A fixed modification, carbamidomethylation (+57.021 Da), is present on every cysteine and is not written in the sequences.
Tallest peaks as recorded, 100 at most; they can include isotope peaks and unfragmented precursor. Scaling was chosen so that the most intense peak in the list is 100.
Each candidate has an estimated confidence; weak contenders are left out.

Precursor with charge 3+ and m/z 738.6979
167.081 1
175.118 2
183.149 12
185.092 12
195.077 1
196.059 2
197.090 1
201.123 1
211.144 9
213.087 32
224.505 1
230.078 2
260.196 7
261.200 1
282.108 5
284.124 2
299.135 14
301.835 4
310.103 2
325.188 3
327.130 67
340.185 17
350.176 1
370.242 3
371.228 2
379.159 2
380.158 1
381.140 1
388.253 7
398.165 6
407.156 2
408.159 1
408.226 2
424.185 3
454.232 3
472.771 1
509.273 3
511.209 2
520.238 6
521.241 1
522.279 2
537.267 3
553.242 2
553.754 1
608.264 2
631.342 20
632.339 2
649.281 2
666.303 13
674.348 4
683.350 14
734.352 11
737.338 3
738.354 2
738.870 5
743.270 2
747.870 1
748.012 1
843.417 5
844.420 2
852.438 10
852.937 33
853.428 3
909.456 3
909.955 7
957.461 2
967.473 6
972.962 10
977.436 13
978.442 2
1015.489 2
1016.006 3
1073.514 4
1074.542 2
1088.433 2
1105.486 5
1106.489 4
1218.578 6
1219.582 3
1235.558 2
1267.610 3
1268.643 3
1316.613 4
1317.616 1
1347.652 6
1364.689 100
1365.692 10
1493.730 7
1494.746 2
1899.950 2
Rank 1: [Acetyl]-AAPDNPIEPPGRNPDAGDQLK, firm, 99%
Mods: acetylation on the N-terminus
Molecular formula: C94H148N28O34
Calculated mass: 2213.0713 Da
Share of listed intensity explained: 53%
Neutral mass: 2213.072 Da
Peak annotations:
1364.689 y13
327.130 int(PDN)
631.342 y6
340.185 int(PIE)
666.303 int(PDNPIE)
185.092 b2
1365.692 y13 iso1
852.438 y16++
260.196 y2
1493.730 y14
388.253 y3
398.165 int(APDN)
1347.652 y13-NH3
843.417 y8
537.267 int(PDNPI)
325.188 int(NPI)
370.242 y3-H2O
909.456 y17++
1494.746 y14 iso1
608.264 b6
371.228 y3-NH3
511.209 b5
957.461 y9
844.420 y8 iso1
379.159 b4-H2O
284.124 int(APD)
522.279 int(PPGRN)
1015.489 y19++
167.081 b2-H2O
261.200 y2 iso1

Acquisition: The sample derives from Sordaria macrospora. Conditions of this sample: strain: R19027 (wild type); genotype: wild type; genome: PRJNA391581; material: mycelium; time: 7 days; medium: BMM liquid medium; method: trypsin digestion, pH 8. Digest: trypsin.